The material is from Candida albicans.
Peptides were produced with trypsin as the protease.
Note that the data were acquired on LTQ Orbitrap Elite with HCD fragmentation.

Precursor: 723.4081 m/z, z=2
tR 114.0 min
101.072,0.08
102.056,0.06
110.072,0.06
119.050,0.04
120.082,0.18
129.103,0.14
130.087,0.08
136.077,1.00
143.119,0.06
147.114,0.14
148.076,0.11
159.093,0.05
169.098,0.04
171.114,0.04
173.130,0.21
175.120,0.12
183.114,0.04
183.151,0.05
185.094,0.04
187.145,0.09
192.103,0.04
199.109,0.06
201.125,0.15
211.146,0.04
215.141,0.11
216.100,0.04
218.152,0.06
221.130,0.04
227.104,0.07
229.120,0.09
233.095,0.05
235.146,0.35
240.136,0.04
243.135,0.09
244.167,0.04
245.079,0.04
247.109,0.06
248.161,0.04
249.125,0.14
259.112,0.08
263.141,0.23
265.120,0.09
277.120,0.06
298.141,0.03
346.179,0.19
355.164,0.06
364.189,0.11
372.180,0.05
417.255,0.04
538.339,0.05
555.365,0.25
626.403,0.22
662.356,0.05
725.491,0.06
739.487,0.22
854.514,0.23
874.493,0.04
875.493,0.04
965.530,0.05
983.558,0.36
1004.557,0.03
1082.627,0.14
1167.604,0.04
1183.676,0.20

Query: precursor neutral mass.
Computed: 1444.802 Da. Method: (m/z − 1.00728) × 2.

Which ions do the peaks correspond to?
{"y1 +R": 175.120, "y5": 555.365, "y6 +A": 626.403, "y7 +L": 739.487, "y8 +D": 854.514, "y9 +E": 983.558, "y10 +V": 1082.627, "y11 +T": 1183.676, "b2 +VY": 263.141, "b3 +T": 364.189, "y5-NH3": 538.339, "b3-H2O": 346.179, "a2": 235.146, "internal IG-CO": 143.119, "internal AP": 169.098, "internal IG": 171.114, "internal TV-CO": 173.130, "internal TV-H2O": 183.114, "internal PI-CO": 183.151, "internal TV": 201.125, "internal PI": 211.146, "internal VE": 229.120, "internal ED": 245.079, "internal YT-H2O": 247.109, "internal YT": 265.120, "Imm-E": 102.056, "Imm-Y": 136.077}

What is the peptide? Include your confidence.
{"VYTVEDLAPIGIR": "99%"}

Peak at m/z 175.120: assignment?
m/z 175.120: y1, the last residue (R), charge 1+.

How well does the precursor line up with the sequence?
The m/z should be 723.4036 in theory, so the error is +6.3 ppm.

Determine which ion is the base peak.
The ion Imm-Y gives the peak at m/z 136.077; it corresponds to the immonium ion of tyrosine.